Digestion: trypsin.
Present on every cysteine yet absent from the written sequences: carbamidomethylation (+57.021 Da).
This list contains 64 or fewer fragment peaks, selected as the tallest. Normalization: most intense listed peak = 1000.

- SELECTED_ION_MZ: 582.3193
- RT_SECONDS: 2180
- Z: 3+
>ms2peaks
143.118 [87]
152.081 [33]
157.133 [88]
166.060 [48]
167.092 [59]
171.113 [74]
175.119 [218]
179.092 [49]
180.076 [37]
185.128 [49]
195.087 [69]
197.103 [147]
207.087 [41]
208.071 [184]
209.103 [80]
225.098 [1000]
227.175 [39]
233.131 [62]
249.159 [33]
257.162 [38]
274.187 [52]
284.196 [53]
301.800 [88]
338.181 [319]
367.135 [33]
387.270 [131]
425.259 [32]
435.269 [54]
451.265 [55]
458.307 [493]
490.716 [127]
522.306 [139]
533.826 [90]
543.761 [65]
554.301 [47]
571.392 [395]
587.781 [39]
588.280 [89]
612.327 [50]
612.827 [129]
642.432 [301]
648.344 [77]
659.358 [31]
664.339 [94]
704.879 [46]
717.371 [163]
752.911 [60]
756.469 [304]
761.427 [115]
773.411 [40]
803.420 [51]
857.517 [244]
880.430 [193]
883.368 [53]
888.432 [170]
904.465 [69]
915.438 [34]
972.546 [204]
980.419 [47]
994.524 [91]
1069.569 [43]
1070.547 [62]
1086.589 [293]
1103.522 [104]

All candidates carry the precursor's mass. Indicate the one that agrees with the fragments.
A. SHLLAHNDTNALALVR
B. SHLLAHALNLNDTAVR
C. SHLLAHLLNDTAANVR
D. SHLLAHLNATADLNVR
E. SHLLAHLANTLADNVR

A, which is SHLLAHNDTNALALVR.

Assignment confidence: firm, 99%
Assigned peaks:
157.13	int. LA-CO
175.12	y1
185.13	int. LA
197.10	a2
207.09	b2-H2O
209.10	int. AH
225.10	b2
227.18	int. LL
257.16	y2-NH3
274.19	y2
284.20	int. ALV
338.18	b3
367.14	int. HND
387.27	y3
435.27	int. HLLA
451.27	b4
458.31	y4
522.31	b5
571.39	y5
587.78	b11^2
612.33	y11^2
642.43	y6
659.36	b6
756.47	y7
773.41	b7
857.52	y8
888.43	b8
972.55	y9
1069.57	y10-NH3
1086.59	y10
1103.52	b10